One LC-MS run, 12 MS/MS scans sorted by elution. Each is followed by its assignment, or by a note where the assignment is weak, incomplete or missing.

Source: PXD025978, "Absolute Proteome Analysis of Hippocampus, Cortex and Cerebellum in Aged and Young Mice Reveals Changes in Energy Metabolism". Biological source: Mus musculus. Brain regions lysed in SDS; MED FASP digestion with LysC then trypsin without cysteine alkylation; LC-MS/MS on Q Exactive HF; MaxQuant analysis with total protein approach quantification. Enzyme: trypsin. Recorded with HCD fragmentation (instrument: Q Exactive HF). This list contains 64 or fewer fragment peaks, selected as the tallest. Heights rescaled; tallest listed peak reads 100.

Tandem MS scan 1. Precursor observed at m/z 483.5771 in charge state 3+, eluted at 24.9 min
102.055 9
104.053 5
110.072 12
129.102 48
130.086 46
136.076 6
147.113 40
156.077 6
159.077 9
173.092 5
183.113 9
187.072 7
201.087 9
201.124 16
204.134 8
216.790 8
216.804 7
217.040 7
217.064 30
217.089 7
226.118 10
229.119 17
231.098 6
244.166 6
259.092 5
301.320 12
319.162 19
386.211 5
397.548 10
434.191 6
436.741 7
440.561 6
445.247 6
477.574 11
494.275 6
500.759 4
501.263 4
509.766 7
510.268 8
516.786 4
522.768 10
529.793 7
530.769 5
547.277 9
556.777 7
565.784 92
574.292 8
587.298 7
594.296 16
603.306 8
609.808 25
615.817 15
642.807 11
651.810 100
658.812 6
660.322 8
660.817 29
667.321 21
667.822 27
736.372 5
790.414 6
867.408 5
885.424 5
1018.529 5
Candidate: EEIRRSMIDGDK
Probability: 99%
Modified residues: none | Taxon: Mus musculus
Marked peaks:
m/z 147.11: y1
m/z 319.16: y3
m/z 434.19: y4
m/z 547.28: y5
m/z 397.55: y10(3+)
m/z 440.56: y11(3+)
m/z 259.09: b2
m/z 386.21: b6(2+)
m/z 565.78: b9(2+)
m/z 594.30: b10(2+)
m/z 651.81: b11(2+)
m/z 129.10: y1-H2O
m/z 130.09: y1-NH3
m/z 530.77: y9-NH3(2+)
m/z 510.27: b4-H2O
m/z 885.42: b7-NH3
m/z 556.78: b9-H2O(2+)
m/z 642.81: b11-H2O(2+)
m/z 102.06: a1
m/z 231.10: a2
m/z 477.57: p-H2O(3+)
m/z 201.12: internal ID-CO
m/z 229.12: internal ID
m/z 104.05: imm(M)

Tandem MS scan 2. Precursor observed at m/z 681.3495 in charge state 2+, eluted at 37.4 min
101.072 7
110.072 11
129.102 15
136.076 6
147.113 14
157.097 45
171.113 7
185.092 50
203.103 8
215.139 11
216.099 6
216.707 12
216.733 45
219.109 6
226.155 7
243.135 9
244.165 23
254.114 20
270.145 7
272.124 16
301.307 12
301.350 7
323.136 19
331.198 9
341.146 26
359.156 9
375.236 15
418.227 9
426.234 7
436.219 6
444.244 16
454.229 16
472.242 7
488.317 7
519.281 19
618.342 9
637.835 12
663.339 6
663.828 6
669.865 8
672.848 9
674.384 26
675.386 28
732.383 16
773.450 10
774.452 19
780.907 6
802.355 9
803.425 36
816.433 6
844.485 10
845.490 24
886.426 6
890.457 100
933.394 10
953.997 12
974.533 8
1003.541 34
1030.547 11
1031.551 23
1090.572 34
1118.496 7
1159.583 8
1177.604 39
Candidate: SPSSLSANVTSSPK
Probability: 99%
Modified residues: none | Taxon: Mus musculus
Marked peaks:
m/z 147.11: y1
m/z 244.17: y2
m/z 331.20: y3
m/z 418.23: y4
m/z 519.28: y5
m/z 618.34: y6
m/z 732.38: y7
m/z 803.43: y8
m/z 890.46: y9
m/z 1003.54: y10
m/z 1090.57: y11
m/z 1177.60: y12
m/z 637.84: y13(2+)
m/z 185.09: b2
m/z 272.12: b3
m/z 359.16: b4
m/z 472.24: b5
m/z 129.10: y1-H2O
m/z 226.16: y2-H2O
m/z 254.11: b3-H2O
m/z 341.15: b4-H2O
m/z 454.23: b5-H2O
m/z 157.10: a2
m/z 444.24: a5

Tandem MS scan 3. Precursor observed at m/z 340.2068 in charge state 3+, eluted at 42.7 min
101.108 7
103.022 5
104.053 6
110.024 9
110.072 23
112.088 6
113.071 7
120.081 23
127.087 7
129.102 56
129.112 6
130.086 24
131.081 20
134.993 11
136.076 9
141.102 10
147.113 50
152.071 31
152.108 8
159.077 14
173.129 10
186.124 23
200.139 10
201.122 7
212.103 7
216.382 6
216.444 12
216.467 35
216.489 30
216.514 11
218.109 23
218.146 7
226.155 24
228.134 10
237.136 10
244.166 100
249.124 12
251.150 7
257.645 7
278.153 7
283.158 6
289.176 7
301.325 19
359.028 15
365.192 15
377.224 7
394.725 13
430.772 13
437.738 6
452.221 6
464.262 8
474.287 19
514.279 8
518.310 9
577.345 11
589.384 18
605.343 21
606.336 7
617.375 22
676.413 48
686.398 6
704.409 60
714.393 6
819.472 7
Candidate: ASIRTFVPK
Probability: 98%
Modified residues: none | Taxon: Mus musculus
Marked peaks:
m/z 147.11: y1
m/z 244.17: y2
m/z 430.77: y7(2+)
m/z 474.29: y8(2+)
m/z 159.08: b2
m/z 129.10: y1-H2O
m/z 130.09: y1-NH3
m/z 226.16: y2-H2O
m/z 131.08: a2
m/z 518.31: internal IRTF
m/z 101.11: imm(K)
m/z 112.09: imm(R-NH3)
m/z 120.08: imm(F)
m/z 129.11: imm(R)

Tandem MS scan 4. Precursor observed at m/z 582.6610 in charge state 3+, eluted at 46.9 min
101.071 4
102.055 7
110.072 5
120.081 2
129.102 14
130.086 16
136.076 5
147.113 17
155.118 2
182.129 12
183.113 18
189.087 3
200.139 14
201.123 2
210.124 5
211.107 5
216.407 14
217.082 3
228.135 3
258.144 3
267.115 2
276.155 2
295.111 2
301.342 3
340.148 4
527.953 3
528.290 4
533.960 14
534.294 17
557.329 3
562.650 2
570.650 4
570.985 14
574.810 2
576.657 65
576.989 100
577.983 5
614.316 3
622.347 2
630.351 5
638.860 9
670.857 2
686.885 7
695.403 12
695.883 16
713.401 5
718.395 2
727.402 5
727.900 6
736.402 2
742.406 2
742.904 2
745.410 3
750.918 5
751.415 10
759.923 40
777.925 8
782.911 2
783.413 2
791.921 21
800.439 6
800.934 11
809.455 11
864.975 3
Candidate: QVELYRNGQRLLEK
Probability: 99%
Modified residues: none | Taxon: Mus musculus
Marked peaks:
m/z 147.11: y1
m/z 276.16: y2
m/z 557.33: y9(2+)
m/z 638.86: y10(2+)
m/z 695.40: y11(2+)
m/z 759.92: y12(2+)
m/z 809.46: y13(2+)
m/z 228.14: b2
m/z 800.44: b13(2+)
m/z 129.10: y1-H2O
m/z 130.09: y1-NH3
m/z 258.14: y2-H2O
m/z 630.35: y10-NH3(2+)
m/z 686.89: y11-NH3(2+)
m/z 750.92: y12-H2O(2+)
m/z 751.42: y12-NH3(2+)
m/z 210.12: b2-H2O
m/z 211.11: b2-NH3
m/z 340.15: b3-NH3
m/z 614.32: b10-NH3(2+)
m/z 670.86: b11-NH3(2+)
m/z 727.40: b12-NH3(2+)
m/z 791.92: b13-NH3(2+)
m/z 101.07: a1
m/z 200.14: a2
m/z 576.66: p-H2O(3+)
m/z 576.99: p-NH3(3+)
m/z 102.06: imm(E)
m/z 136.08: imm(Y)
m/z 727.90: b12-NH3(2+)+i

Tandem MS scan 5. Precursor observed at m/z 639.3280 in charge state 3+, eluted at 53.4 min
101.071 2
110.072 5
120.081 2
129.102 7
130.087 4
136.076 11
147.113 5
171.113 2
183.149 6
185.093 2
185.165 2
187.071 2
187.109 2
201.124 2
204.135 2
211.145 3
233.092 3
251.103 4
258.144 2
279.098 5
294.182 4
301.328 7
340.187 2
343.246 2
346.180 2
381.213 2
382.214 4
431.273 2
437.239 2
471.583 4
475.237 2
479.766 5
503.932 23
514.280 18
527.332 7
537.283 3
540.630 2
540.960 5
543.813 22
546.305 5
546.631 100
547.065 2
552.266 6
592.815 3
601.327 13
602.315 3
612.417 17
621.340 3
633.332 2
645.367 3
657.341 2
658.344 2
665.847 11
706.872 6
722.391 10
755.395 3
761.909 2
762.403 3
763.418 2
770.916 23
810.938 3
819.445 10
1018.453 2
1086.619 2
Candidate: YDPPLEDGAMPSARLRK
Probability: 90%
Modified residues: none | Taxon: Mus musculus
Marked peaks:
m/z 147.11: y1
m/z 1086.62: y10
m/z 543.81: y10(2+)
m/z 601.33: y11(2+)
m/z 665.85: y12(2+)
m/z 722.39: y13(2+)
m/z 770.92: y14(2+)
m/z 514.28: y14(3+)
m/z 819.45: y15(2+)
m/z 546.63: y15(3+)
m/z 279.10: b2
m/z 129.10: y1-H2O
m/z 130.09: y1-NH3
m/z 592.82: y11-NH3(2+)
m/z 657.34: y12-NH3(2+)
m/z 761.91: y14-H2O(2+)
m/z 762.40: y14-NH3(2+)
m/z 251.10: a2
m/z 340.19: internal PLE
m/z 437.24: internal PPLE
m/z 552.27: internal PPLED
m/z 136.08: imm(Y)

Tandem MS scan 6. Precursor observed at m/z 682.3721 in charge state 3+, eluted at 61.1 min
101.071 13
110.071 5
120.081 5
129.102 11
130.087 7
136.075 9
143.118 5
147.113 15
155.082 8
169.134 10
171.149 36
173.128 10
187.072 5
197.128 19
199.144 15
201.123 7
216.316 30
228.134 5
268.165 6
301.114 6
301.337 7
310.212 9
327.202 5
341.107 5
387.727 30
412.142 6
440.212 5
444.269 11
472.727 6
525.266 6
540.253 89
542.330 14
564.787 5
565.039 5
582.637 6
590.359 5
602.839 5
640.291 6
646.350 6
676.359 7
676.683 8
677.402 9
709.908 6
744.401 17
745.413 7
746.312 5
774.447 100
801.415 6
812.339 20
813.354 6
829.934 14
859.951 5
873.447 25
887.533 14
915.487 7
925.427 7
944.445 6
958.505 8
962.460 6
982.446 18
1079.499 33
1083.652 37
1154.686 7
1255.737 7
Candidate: VVQNDAYTAPVLPSSVRTK
Probability: 99%
Modified residues: none | Taxon: Mus musculus
Marked peaks:
m/z 147.11: y1
m/z 590.36: y5
m/z 774.45: y7
m/z 387.73: y7(2+)
m/z 887.53: y8
m/z 444.27: y8(2+)
m/z 1083.65: y10
m/z 542.33: y10(2+)
m/z 1154.69: y11
m/z 1255.74: y12
m/z 709.91: y13(2+)
m/z 859.95: y16(2+)
m/z 199.14: b2
m/z 327.20: b3
m/z 962.46: b9
m/z 129.10: y1-H2O
m/z 130.09: y1-NH3
m/z 944.45: b9-H2O
m/z 171.15: a2
m/z 169.13: internal PV-CO
m/z 187.07: internal DA
m/z 197.13: internal PV
m/z 228.13: internal VQ
m/z 268.17: internal APV
m/z 301.11: internal NDA
m/z 310.21: internal PVL
m/z 101.07: imm(Q)
m/z 136.08: imm(Y)
Likely co-fragmented peptide: GDIPGLGDDGYGTK (2+), giving b5 440.21, y5 525.27, y6 640.29, y8 812.34, y9 925.43, y10 982.45, y11 1079.50

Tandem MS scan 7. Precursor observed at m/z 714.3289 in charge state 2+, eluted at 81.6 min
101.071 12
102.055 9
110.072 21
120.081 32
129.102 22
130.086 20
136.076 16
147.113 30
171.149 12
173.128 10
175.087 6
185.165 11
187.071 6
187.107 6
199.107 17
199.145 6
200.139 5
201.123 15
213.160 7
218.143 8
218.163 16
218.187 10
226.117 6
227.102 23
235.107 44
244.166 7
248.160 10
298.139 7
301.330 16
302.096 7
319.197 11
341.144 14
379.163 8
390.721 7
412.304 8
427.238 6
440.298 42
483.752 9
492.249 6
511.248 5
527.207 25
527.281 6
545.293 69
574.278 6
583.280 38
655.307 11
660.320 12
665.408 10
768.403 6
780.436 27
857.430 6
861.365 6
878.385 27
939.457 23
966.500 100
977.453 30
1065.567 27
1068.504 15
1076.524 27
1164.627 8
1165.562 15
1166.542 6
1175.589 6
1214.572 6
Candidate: DFPEGNIYLCEK
Probability: 99%
Modified residues: none | Taxon: Mus musculus
Marked peaks:
m/z 147.11: y1
m/z 379.16: y3
m/z 492.25: y4
m/z 655.31: y5
m/z 768.40: y6
m/z 939.46: y8
m/z 1068.50: y9
m/z 1165.56: y10
m/z 583.28: y10(2+)
m/z 129.10: y1-H2O
m/z 130.09: y1-NH3
m/z 574.28: y10-H2O(2+)
m/z 235.11: a2
m/z 511.25: internal PEGNI
m/z 102.06: imm(E)
m/z 120.08: imm(F)
m/z 136.08: imm(Y)

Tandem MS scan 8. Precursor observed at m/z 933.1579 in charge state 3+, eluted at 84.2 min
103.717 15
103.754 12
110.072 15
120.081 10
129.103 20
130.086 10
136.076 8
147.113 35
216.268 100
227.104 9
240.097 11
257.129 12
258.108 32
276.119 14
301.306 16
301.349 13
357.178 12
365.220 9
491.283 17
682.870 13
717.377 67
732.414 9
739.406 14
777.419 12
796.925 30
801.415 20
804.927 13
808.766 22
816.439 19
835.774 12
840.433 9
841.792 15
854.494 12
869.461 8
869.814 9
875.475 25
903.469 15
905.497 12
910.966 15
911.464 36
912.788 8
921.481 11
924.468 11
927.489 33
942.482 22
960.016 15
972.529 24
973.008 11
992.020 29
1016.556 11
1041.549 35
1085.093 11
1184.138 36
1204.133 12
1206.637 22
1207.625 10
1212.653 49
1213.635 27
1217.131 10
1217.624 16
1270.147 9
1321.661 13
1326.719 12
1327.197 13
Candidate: TLRAGLLEPEVFHLNPARSDTDAFK
Probability: 60%
Marked peaks:
m/z 147.11: y1
m/z 365.22: y3
m/z 854.49: b8
m/z 1326.72: b12
m/z 732.41: b13(2+)
m/z 1217.13: b22(2+)
m/z 129.10: y1-H2O
m/z 130.09: y1-NH3
m/z 921.48: b17-NH3(2+)
m/z 927.49: p-NH3(3+)
m/z 110.07: imm(H)
m/z 120.08: imm(F)
m/z 1217.62: b22(2+)+i

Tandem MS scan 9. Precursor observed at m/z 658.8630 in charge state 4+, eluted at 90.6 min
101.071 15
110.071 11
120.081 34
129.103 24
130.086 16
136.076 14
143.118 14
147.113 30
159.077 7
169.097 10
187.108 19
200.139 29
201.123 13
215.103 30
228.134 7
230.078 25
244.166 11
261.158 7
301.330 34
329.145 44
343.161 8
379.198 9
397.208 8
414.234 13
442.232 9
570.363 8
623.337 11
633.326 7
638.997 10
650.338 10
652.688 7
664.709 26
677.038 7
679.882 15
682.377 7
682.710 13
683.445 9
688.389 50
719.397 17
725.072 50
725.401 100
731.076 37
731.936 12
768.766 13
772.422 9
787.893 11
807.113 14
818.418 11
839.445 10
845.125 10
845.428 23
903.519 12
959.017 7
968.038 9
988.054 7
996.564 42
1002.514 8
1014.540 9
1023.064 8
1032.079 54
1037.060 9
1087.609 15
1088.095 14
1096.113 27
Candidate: VDNIQAGELTEGIWRRVALGHGLK
Probability: 90%
Modified residues: none | Taxon: Mus musculus
Marked peaks:
m/z 147.11: y1
m/z 731.94: y13(2+)
m/z 903.52: y16(2+)
m/z 968.04: y17(2+)
m/z 996.56: y18(2+)
m/z 664.71: y18(3+)
m/z 1032.08: y19(2+)
m/z 688.39: y19(3+)
m/z 1096.11: y20(2+)
m/z 731.08: y20(3+)
m/z 768.77: y21(3+)
m/z 845.13: y23(3+)
m/z 215.10: b2
m/z 329.15: b3
m/z 442.23: b4
m/z 129.10: y1-H2O
m/z 130.09: y1-NH3
m/z 988.05: y18-NH3(2+)
m/z 1023.06: y19-H2O(2+)
m/z 1087.61: y20-NH3(2+)
m/z 187.11: a2
m/z 414.23: a4
m/z 200.14: internal NI-CO
m/z 228.13: internal NI
m/z 230.08: internal DN
m/z 343.16: internal DNI
m/z 101.07: imm(Q)
m/z 110.07: imm(H)

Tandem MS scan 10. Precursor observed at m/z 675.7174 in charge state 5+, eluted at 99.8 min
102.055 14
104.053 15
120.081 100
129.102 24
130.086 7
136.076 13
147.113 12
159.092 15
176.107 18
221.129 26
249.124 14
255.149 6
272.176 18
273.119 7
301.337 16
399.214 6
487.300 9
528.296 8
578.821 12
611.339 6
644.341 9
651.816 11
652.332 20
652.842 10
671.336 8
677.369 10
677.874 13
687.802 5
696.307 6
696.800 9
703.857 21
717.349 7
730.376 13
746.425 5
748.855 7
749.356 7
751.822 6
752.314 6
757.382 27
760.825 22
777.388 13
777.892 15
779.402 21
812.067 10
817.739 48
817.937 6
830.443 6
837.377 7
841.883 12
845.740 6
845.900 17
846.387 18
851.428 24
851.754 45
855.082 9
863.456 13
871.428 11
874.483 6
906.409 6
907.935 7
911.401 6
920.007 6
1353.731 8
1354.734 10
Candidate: EGSSHNWQHITDQIGMFCFTGLKPEQVER
Probability: 90%
Modified residues: none | Taxon: Mus musculus
Marked peaks:
m/z 757.38: y6
m/z 528.30: y9(2+)
m/z 578.82: y10(2+)
m/z 703.86: y12(2+)
m/z 777.39: y13(2+)
m/z 871.43: y15(2+)
m/z 696.80: b12(2+)
m/z 760.83: b13(2+)
m/z 911.40: b16(2+)
m/z 687.80: b12-H2O(2+)
m/z 751.82: b13-H2O(2+)
m/z 752.31: b13-NH3(2+)
m/z 837.38: b15-NH3(2+)
m/z 102.06: a1
m/z 104.05: imm(M)
m/z 120.08: imm(F)
m/z 159.09: imm(W)
m/z 777.89: y13(2+)+i

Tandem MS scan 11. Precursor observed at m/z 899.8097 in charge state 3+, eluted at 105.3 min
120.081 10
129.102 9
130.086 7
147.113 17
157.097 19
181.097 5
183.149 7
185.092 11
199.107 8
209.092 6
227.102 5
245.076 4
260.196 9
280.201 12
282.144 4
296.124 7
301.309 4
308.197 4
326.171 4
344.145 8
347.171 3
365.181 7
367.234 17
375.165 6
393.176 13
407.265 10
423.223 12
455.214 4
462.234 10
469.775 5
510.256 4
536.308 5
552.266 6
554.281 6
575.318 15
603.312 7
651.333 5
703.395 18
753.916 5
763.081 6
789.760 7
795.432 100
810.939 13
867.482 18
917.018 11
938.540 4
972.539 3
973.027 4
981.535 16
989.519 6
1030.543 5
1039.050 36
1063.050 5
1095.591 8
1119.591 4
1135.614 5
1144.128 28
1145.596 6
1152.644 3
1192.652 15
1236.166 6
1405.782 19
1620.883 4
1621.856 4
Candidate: EPSPPIDEVINTPGVVDRFVEFLK
Probability: 99%
Modified residues: none | Taxon: Mus musculus
Marked peaks:
m/z 147.11: y1
m/z 260.20: y2
m/z 407.27: y3
m/z 536.31: y4
m/z 938.54: y7
m/z 469.78: y7(2+)
m/z 1152.64: y9
m/z 1405.78: y12
m/z 703.40: y12(2+)
m/z 753.92: y13(2+)
m/z 1620.88: y14
m/z 810.94: y14(2+)
m/z 867.48: y15(2+)
m/z 917.02: y16(2+)
m/z 981.54: y17(2+)
m/z 1039.05: y18(2+)
m/z 1095.59: y19(2+)
m/z 1144.13: y20(2+)
m/z 1192.65: y21(2+)
m/z 795.43: y21(3+)
m/z 1236.17: y22(2+)
m/z 227.10: b2
m/z 129.10: y1-H2O
m/z 130.09: y1-NH3
m/z 1135.61: y9-NH3
m/z 972.54: y17-H2O(2+)
m/z 973.03: y17-NH3(2+)
m/z 1030.54: y18-NH3(2+)
m/z 209.09: b2-H2O
m/z 296.12: b3-H2O
m/z 393.18: b4-H2O
m/z 603.31: b6-H2O
m/z 199.11: a2
m/z 157.10: internal GV
m/z 185.09: internal PS
m/z 245.08: internal DE
m/z 282.14: internal PSP
m/z 308.20: internal PPI
m/z 326.17: internal PID
m/z 344.15: internal DEV
m/z 423.22: internal PPID
m/z 455.21: internal PIDE
m/z 552.27: internal PPIDE
m/z 554.28: internal PIDEV
m/z 651.33: internal PPIDEV
m/z 120.08: imm(F)

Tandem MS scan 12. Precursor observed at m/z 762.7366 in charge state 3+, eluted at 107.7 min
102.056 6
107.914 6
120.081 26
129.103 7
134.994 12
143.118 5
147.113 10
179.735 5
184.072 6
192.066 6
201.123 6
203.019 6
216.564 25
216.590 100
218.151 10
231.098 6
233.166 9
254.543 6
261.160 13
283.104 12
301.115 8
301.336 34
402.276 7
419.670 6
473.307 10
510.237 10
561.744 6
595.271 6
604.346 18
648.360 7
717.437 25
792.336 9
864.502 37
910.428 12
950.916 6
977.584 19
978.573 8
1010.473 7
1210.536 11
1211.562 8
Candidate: EGNPPWEVTEAVLFIMAAIAK
Probability: 99%
Modified residues: none | Taxon: Mus musculus
Marked peaks:
m/z 147.11: y1
m/z 218.15: y2
m/z 402.28: y4
m/z 473.31: y5
m/z 604.35: y6
m/z 717.44: y7
m/z 864.50: y8
m/z 977.58: y9
m/z 301.12: b3
m/z 1010.47: b9
m/z 1210.54: b11
m/z 129.10: y1-H2O
m/z 201.12: y2-NH3
m/z 283.10: b3-H2O
m/z 792.34: b7-H2O
m/z 102.06: a1
m/z 231.10: internal TE
m/z 233.17: internal LF-CO
m/z 261.16: internal LF
m/z 510.24: internal PPWE
m/z 120.08: imm(F)